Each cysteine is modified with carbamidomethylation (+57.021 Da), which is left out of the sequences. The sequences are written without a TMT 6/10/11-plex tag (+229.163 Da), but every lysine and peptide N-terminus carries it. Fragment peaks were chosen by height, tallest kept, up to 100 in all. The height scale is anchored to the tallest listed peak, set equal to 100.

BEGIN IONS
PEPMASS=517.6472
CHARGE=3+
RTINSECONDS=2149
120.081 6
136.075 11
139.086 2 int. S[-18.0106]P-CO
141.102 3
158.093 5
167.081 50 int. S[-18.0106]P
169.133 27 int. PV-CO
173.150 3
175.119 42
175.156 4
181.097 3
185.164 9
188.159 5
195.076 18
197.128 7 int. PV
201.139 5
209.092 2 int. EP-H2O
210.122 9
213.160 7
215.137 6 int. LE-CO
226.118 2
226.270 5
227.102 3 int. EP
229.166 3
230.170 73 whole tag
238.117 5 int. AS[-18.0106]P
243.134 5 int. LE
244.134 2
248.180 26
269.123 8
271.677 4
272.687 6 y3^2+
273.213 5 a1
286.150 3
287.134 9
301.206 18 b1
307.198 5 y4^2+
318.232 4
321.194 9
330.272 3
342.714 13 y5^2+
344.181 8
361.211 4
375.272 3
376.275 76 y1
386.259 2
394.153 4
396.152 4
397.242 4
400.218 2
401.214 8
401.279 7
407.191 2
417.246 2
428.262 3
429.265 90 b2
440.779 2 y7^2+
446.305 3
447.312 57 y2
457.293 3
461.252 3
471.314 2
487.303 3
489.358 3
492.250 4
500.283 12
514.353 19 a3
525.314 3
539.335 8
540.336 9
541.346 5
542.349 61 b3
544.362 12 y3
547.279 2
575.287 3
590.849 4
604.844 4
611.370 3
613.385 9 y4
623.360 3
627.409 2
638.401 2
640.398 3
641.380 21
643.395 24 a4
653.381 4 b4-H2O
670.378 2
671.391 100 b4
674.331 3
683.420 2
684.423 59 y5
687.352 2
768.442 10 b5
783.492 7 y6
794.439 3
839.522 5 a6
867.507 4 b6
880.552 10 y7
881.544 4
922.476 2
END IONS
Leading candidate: AQLEPVAS[-18.0106]PAK
Certainty: 0.90
Runners-up: nothing close
Formula: C65[13C]8H121N15[15N]2O19
Calculated monoisotopic mass: 1549.9234 Da
Mass error: -2.3 ppm
Bonds covered: 10 of 10
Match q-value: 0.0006
Protein: Plectin (PLEC, Q15149)
Position in protein: 1428-1438
Precursor neutral mass: 1549.920 Da

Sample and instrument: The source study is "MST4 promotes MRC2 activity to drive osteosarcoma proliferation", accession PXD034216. Sample source (organism): Homo sapiens. Sample details: strain: SaOS-2; material: osteosarcoma cells; tmt mix: MST4 overexpression and empty vector control, three replicates each. Proteolytic enzyme: trypsin. MS2 spectra: HCD, acquired on Orbitrap Fusion.